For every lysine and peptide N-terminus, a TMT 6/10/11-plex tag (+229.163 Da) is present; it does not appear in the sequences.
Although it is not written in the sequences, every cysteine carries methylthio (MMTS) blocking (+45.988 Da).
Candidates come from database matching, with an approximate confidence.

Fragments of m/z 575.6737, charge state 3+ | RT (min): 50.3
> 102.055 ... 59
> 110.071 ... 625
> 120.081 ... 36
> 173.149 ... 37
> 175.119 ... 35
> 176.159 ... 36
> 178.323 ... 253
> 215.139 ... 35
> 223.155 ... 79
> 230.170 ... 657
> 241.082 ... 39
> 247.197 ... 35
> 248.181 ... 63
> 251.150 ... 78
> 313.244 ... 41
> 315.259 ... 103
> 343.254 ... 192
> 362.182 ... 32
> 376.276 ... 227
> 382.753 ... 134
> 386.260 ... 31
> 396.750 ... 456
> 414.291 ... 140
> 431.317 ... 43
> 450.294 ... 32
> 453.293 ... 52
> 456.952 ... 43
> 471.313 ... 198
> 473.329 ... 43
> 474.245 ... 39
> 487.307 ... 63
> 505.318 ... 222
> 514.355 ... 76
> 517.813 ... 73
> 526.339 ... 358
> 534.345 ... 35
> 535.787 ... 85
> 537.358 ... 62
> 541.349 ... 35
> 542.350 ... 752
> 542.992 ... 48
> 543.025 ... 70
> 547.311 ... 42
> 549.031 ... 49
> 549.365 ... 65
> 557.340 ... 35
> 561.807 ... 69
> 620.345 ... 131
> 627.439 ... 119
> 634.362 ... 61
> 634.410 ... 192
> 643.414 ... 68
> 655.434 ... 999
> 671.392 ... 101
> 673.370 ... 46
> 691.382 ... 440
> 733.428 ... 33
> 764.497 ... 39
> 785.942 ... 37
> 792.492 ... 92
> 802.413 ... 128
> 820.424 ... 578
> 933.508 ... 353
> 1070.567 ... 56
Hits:
1. LQAIHLEGEKE: very high
Modified residues: only the fixed ones; Monoisotopic mass: 1723.9874 Da; Intensity explained: 70%; Bond coverage: 9 of 10; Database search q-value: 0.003; Protein: Myomesin 2 (Myom2, Q14BI5); Species: Mus musculus; Precursor neutral mass: 1723.999 Da; Peptide ends: one end was not made by the enzyme; Order not shown by the fragments: K10-E11
Fragment annotation: {"b4": 655.434, "b3": 542.350, "tag ion": 230.170, "Imm-H": 110.071, "y5": 820.424, "b5^2": 396.750, "y4": 691.382, "y6": 933.508, "y2": 505.318, "b2": 471.313, "b1": 343.254, "y5-18": 802.413, "a4": 627.439, "a1": 315.259, "b5": 792.492, "y7^2": 535.787, "internal-IH-28": 223.155, "internal-IH": 251.150, "a3": 514.355, "b7^2": 517.813, "y2-18": 487.307, "y3": 634.362, "Imm-E": 102.055, "y7": 1070.567, "b6^2": 453.293, "y4-18": 673.370, "a5": 764.497}

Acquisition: The sample material stems from Mus musculus. Experimental condition: strain: C57BL/6J; material: quadriceps muscle; extract: TiO2 phosphopeptide enrichment (acetyl-lysine flow-through); sex: male; mixed groups: young, aged, aged + Corylin, pooled reference. Digestion: trypsin. Instrument of acquisition: Orbitrap Fusion Lumos.